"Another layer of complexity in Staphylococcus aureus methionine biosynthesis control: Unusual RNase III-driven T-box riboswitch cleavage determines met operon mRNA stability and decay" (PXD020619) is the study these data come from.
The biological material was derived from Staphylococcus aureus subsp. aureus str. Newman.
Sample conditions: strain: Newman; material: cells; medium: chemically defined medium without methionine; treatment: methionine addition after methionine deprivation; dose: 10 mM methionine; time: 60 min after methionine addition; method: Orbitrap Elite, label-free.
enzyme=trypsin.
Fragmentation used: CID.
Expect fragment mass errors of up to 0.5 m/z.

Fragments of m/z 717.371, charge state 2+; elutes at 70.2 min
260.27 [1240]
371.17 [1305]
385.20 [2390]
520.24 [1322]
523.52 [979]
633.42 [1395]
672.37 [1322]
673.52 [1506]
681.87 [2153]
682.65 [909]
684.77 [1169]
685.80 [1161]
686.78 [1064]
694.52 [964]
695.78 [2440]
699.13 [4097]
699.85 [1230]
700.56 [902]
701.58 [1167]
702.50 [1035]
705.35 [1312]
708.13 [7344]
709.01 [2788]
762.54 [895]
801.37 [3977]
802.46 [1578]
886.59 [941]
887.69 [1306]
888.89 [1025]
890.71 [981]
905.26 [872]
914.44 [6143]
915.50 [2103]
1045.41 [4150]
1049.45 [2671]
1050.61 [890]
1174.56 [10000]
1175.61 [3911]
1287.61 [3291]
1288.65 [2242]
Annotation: 260.27 (y2+); 520.24 (y4+); 633.42 (y5+); 762.54 (y6+); 1049.45 (y9+); 385.20 (b3+); 672.37 (b6+); 801.37 (b7+); 914.44 (b8+); 1045.41 (b9+); 1174.56 (b10+); 1287.61 (b11+); 371.17 (y3-H2O+); 708.13 (p-H2O++); 802.46 (b7+ isotope); 915.50 (b8+ isotope); 1050.61 (y9+ isotope); 1175.61 (b10+ isotope); 1288.65 (b11+ isotope)
Top candidate: RIDSAEEIMELK
Estimated probability: 0.99
Mods: none
Cleavages seen: 7 of 11
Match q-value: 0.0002
Observed mass: 1432.727 Da
Order not fixed by the main ion series: R1-D3, S4-E6